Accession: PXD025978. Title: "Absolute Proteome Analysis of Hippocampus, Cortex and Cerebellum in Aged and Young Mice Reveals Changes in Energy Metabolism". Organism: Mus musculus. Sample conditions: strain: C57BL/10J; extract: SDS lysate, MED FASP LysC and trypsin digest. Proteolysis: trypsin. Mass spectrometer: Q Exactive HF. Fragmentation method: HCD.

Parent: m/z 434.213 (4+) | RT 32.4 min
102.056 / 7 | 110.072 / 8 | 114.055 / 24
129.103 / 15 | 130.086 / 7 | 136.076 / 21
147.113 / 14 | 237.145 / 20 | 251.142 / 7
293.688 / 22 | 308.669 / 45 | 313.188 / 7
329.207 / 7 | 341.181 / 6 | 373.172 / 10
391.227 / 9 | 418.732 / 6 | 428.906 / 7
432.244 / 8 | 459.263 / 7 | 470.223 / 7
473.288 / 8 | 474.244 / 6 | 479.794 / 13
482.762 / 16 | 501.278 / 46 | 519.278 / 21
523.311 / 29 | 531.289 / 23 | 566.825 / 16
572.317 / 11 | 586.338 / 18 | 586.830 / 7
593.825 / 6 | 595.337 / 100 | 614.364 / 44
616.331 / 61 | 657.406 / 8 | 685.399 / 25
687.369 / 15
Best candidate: QMRIIHGAGYSEEDK
Confidence: 0.60
Neutral mass: 1732.823 Da
Annotated peaks: E immonium = 102.06; H immonium = 110.07; y1-H2O+ = 129.10; y1-NH3+ = 130.09; Y immonium = 136.08; y1+ = 147.11; y3-H2O+ = 373.17; b7++ = 418.73; b9-NH3++ = 474.24; b9++ = 482.76